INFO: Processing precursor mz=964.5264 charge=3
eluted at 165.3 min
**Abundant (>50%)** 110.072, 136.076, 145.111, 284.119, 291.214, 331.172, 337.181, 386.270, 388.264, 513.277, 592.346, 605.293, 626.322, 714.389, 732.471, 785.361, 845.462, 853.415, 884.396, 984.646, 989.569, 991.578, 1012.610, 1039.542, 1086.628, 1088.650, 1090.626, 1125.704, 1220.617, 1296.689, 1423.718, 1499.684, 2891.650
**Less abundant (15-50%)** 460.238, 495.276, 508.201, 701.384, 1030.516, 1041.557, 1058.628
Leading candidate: [iTRAQ4plex]-LREAITALLPLGPEYASVTFGAGGSTR (uncertain, 60%)
Peak assignments: [(136.076, "Imm-Y"), (605.293, "y7"), (853.415, "y9"), (1012.610, "b8"), (1125.704, "b9"), (1499.684, "y15")]

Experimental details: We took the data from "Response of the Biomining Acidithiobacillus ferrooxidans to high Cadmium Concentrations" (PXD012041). Species sampled: Acidithiobacillus ferrooxidans ATCC 53993. Conditions of this sample: strain: ATCC 53993; material: cells; itraq mix: control (114), adapted to 100 mM CdSO4 (115), 60 min shock in 75 mM CdSO4 (116). The protease used was trypsin. Recorded on TripleTOF 5600.